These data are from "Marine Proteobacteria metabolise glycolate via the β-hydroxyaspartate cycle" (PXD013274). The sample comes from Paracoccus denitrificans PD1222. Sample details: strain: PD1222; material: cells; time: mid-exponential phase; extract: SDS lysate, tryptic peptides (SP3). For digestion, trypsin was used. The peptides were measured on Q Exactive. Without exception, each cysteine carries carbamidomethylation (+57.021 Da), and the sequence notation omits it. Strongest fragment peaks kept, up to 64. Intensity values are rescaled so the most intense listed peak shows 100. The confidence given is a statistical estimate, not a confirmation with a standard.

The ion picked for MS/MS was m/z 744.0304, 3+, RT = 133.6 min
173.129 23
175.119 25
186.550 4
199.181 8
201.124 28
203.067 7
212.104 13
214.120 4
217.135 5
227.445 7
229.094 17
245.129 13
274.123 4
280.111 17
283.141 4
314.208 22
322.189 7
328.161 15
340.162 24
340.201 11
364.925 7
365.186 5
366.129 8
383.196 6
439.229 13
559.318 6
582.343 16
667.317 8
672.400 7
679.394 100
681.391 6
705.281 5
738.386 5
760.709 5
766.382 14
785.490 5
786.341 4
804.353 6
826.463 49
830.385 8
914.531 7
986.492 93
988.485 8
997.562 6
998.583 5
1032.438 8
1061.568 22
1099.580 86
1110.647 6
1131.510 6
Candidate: SDYPNQVNNVLCFPFIFR [high, 99%]
Modified residues: only the fixed ones
Elemental formula: C103H148N26O28S
Theoretical neutral mass: 2229.0677 Da
Error: +0.7 ppm
Cleavages seen: 12 of 17
Organism: Paracoccus denitrificans
Order not fixed by the main ion series: S1-D2, P4-Q6, F15-I16
Peaks accounted for: [(175.119, "y1"), (203.067, "b2"), (212.104, "internal PN"), (214.120, "internal VN"), (217.135, "internal FP-CO"), (229.094, "internal NN"), (245.129, "internal FP"), (274.123, "internal LC"), (322.189, "y2"), (328.161, "internal VNN"), (340.162, "internal PNQ"), (340.201, "y5²⁺"), (366.129, "b3"), (439.229, "internal PNQV"), (582.343, "y4"), (667.317, "internal PNQVNN"), (679.394, "y5"), (705.281, "b6"), (786.341, "b7-H2O"), (804.353, "b7"), (826.463, "y6"), (986.492, "y7"), (1032.438, "b9"), (1099.580, "y8"), (1131.510, "b10")]
Probable co-eluting peptide: TVLIM(ox)ELINNIAK, 2+, precursor 744.43. Ions: b2 201.124, b3 314.208, y5 559.318, y6 672.400, y7 785.490, y8 914.531, y9 1061.568